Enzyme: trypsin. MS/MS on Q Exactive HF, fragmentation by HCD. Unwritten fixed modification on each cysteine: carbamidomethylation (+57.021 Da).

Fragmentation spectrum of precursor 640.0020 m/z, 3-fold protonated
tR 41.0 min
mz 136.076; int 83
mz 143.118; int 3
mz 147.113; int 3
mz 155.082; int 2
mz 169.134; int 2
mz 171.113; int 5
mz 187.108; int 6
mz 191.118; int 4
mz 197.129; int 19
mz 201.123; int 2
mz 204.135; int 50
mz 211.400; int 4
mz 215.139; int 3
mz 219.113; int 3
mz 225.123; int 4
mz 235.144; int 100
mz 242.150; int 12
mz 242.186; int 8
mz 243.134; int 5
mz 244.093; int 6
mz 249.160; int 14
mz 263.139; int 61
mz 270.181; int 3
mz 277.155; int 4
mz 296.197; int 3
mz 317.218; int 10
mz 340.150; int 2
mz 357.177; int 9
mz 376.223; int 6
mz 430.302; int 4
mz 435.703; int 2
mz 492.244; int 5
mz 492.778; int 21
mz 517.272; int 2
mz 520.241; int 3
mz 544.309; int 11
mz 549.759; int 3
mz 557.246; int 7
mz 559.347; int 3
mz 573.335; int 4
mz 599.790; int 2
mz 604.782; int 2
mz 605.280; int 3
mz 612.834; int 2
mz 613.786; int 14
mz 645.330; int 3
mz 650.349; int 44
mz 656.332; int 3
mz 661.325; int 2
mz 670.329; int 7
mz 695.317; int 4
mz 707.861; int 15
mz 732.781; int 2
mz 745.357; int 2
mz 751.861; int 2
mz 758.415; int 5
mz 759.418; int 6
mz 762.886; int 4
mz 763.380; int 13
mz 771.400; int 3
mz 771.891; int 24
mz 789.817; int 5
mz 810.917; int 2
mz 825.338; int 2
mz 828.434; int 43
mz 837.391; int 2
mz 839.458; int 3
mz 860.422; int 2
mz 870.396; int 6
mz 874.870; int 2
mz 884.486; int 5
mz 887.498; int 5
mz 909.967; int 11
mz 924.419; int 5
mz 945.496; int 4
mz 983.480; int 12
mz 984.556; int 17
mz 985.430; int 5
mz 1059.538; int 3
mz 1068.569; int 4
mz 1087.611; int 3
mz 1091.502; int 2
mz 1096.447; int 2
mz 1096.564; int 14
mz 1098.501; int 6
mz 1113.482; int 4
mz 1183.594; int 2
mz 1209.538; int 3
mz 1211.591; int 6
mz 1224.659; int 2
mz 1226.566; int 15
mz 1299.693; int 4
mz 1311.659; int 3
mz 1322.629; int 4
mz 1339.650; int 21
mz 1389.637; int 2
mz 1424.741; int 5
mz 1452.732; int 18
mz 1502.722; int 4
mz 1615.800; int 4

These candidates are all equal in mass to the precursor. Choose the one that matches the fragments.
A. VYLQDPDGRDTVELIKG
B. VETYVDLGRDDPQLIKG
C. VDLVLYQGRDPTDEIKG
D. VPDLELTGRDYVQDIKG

A.

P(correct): 0.99
Peak identities: 235.14 (a2); 136.08 (immonium Y); 263.14 (b2); 204.14 (y2); 650.35 (y12++); 828.43 (y15++); 771.89 (y14++); 707.86 (y13++); 249.16 (int(YL-CO)); 763.38 (y14-NH3++); 242.15 (int(LQ)); 909.97 (y16++); 544.31 (y10++); 317.22 (y3); 357.18 (int(LQD)); 242.19 (int(IK)); 187.11 (y2-NH3); 870.40 (b8-H2O); 244.09 (int(QD)); 376.22 (b3); 243.13 (int(EL)); 1299.69 (y12); 225.12 (int(EL-H2O)); 762.89 (y14-H2O++); 430.30 (y4); 277.16 (int(YL)); 520.24 (int(YLQD)); 559.35 (y5); 1087.61 (y10); 215.14 (int(EL-CO)); 201.12 (int(TV))